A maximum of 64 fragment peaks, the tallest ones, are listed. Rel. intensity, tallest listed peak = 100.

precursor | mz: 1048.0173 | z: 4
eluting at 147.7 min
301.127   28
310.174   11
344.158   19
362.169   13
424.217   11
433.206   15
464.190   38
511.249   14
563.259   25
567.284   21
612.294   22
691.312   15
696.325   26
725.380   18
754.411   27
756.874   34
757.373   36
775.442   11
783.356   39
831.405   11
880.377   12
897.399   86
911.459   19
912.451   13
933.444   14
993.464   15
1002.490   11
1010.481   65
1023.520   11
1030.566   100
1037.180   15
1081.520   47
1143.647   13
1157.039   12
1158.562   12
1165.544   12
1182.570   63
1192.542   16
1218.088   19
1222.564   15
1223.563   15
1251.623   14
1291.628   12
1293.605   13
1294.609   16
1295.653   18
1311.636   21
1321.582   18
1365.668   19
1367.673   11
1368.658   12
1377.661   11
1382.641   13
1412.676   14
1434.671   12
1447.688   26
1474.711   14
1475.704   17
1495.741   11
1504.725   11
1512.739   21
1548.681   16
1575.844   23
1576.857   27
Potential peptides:
  AALPSHVVTM(ox)LDNFPTNLHPMSQFSAAITALNSESSFAR [probable]
Mods: oxidation on M10 | Monoisotopic mass: 4188.0408 Da | Error: -0.2 ppm | Intensity explained: 45% | Bond coverage: 13 of 38 | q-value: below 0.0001 | Order taken from the database: A1-V8, T9-M10, L11-D12, P15-A27, S35-R39
Assigned peaks:
301.127   28 = unassigned
310.174   11 = unassigned
344.158   19 = int. TM(ox)L-H2O
362.169   13 = int. TM(ox)L
424.217   11 = unassigned
433.206   15 = unassigned
464.190   38 = unassigned
511.249   14 = unassigned
563.259   25 = unassigned
567.284   21 = y(5)
612.294   22 = unassigned
691.312   15 = unassigned
696.325   26 = y(6)
725.380   18 = unassigned
754.411   27 = unassigned
756.874   34 = b(14)++
757.373   36 = b(14)++ M+1
775.442   11 = b(8)
783.356   39 = y(7)
831.405   11 = unassigned
880.377   12 = y(8)-NH3
897.399   86 = y(8)
911.459   19 = unassigned
912.451   13 = unassigned
933.444   14 = unassigned
993.464   15 = y(9)-NH3
1002.490   11 = unassigned
1010.481   65 = y(9)
1023.520   11 = b(10)
1030.566   100 = unassigned
1037.180   15 = unassigned
1081.520   47 = y(10)
1143.647   13 = unassigned
1157.039   12 = unassigned
1158.562   12 = unassigned
1165.544   12 = y(11)-NH3
1182.570   63 = y(11)
1192.542   16 = unassigned
1218.088   19 = unassigned
1222.564   15 = unassigned
1223.563   15 = unassigned
1251.623   14 = b(12)
1291.628   12 = unassigned
1293.605   13 = unassigned
1294.609   16 = unassigned
1295.653   18 = y(12)
1311.636   21 = unassigned
1321.582   18 = unassigned
1365.668   19 = b(13)
1367.673   11 = unassigned
1368.658   12 = unassigned
1377.661   11 = unassigned
1382.641   13 = unassigned
1412.676   14 = y(26)++
1434.671   12 = unassigned
1447.688   26 = b(27)++
1474.711   14 = unassigned
1475.704   17 = unassigned
1495.741   11 = unassigned
1504.725   11 = unassigned
1512.739   21 = b(14)
1548.681   16 = unassigned
1575.844   23 = unassigned
1576.857   27 = unassigned

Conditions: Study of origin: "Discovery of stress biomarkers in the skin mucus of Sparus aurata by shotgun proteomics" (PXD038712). Sampled organism(s): Sparus aurata. Sample details: material: skin mucus; treatment: hypoxia. Proteolysis was carried out with trypsin. The instrument in this experiment was Q Exactive.